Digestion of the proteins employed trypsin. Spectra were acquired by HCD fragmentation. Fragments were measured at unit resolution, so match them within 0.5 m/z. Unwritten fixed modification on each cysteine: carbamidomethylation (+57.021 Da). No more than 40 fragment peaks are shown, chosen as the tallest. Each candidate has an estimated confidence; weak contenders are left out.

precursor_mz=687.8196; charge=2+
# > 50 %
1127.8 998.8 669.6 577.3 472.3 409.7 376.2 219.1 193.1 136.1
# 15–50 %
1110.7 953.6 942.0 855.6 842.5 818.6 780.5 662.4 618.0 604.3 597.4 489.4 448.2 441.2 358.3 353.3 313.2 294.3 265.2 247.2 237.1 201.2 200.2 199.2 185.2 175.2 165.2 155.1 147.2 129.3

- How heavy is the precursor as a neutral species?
  1373.625 Da. Working: subtract the proton mass 1.00728 from the m/z, then multiply by 2.

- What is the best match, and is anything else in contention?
  YTYEQLESWR
ID confidence: 99%
Runners-up: none

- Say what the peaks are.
  175.2 [y1+] | 237.1 [a2+] | 247.2 [b2-H2O+] | 265.2 [b2+] | 409.7 [y6++] | 448.2 [y3+] | 577.3 [y4+] | 818.6 [y6+] | 1110.7 [y8+]

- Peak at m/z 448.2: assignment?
  The signal at m/z 448.2 corresponds to y3+, namely the last 3 residues (SWR), charge 1+.

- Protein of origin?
  Uncharacterized protein (DR_1116, Q9RVB3), residues 103 to 112.

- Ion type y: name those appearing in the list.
  y1, y3, y4, y6 and y8.

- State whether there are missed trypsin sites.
  No, none.